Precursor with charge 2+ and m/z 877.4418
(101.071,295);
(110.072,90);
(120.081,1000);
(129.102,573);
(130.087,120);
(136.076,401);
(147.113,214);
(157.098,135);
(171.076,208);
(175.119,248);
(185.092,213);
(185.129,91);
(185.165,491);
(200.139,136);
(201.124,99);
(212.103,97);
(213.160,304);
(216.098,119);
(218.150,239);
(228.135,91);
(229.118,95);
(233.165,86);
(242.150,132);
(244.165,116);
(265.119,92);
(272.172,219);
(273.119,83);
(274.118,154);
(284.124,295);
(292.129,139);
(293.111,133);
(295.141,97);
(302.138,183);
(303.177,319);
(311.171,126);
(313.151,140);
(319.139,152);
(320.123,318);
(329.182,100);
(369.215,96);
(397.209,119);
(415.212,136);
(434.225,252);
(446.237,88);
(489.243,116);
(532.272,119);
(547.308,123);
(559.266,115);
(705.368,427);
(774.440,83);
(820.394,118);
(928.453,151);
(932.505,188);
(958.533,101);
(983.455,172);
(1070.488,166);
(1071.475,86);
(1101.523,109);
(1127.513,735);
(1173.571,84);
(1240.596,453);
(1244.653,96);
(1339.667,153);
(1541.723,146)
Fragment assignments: 175.12 is y1, 272.17 is y2, 705.37 is y6, 820.39 is y7, 983.46 is y8, 1070.49 is y9, 1127.51 is y10, 1240.60 is y11, 1339.67 is y12, 1541.72 is y14, 213.16 is b2, 397.21 is b4-H2O, 185.17 is a2, 136.08 is immonium Y
Matches:
* VLN[Deamidated]SVLGSYDGNVYPR	98%
Mods: deamidation on N3
Elemental formula: C78H120N20O26
Mass error: +0.4 ppm
Share of listed intensity explained: 33%
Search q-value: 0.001
Source protein: Acyl-coenzyme A oxidase (Acox57D-d, Q9W2G8)
Residues: 631-646
Species: Drosophila melanogaster

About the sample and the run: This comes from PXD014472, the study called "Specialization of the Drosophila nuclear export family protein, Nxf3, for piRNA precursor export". Organism: Drosophila melanogaster. Conditions of this sample: strain: w1118; material: ovary; genotype: wild type (control); time: 3-5 days old; treatment: Nxf3 immunoprecipitation; extract: anti-Nxf3 immunoprecipitate, on-bead trypsin digest. Proteolysis was carried out with trypsin. Note that the data were acquired on Q Exactive HF with HCD fragmentation.